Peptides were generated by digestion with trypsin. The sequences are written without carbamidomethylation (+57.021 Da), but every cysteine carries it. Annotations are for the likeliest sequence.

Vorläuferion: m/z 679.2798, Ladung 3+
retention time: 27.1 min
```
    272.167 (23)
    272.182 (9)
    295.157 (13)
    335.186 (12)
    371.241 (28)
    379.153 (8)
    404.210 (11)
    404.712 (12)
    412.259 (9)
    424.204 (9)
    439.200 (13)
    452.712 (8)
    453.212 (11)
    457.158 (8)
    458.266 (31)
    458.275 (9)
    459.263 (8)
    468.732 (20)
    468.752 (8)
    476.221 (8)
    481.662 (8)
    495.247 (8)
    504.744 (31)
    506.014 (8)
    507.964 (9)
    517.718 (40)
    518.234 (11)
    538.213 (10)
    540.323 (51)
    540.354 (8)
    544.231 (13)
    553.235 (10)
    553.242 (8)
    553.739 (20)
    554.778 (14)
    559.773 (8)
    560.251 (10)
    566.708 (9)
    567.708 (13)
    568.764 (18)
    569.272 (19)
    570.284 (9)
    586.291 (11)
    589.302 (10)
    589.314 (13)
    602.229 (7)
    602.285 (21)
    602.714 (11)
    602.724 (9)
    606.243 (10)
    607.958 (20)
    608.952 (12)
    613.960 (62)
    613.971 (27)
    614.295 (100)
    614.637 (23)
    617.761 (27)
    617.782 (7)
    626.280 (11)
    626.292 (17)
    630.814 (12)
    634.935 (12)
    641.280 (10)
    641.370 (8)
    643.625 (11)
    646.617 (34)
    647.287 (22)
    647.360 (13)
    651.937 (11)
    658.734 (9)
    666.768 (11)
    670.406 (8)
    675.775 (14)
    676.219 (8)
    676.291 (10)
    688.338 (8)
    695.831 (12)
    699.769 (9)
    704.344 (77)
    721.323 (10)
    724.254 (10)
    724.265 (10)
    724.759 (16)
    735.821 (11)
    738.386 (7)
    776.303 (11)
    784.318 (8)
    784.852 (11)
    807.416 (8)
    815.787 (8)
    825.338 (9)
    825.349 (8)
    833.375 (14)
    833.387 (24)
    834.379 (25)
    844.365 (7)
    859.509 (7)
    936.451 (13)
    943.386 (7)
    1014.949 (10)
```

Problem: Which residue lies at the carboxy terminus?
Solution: Arginine, symbol R.

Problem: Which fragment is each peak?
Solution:
ion	m/z
y(2)+	272.167
y(3)+	371.241
y(4)+	458.275
y(5)+	589.314
y(5)++	295.157
y(6)+	704.344
y(7)+	833.387
y(8)++	452.712
b(4)+	412.259
b(5)+	540.323
b(6)++	335.186
b(9)++	566.708
b(10)++	602.229
b(12)++	724.265
y(12)-H3PO4++	699.769
b(7)-H3PO4+	738.386
b(9)-H3PO4++	517.718
b(10)-H3PO4++	553.235
b(11)-H3PO4++	617.761
b(14)-H3PO4++	784.318
p-H3PO4+++	646.617

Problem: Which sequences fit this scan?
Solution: RLAAQES(+79.97)S(+79.97)EAEDMSVPR (very high)

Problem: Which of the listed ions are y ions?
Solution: y2, y3, y4, y5, y6, y7 and y8.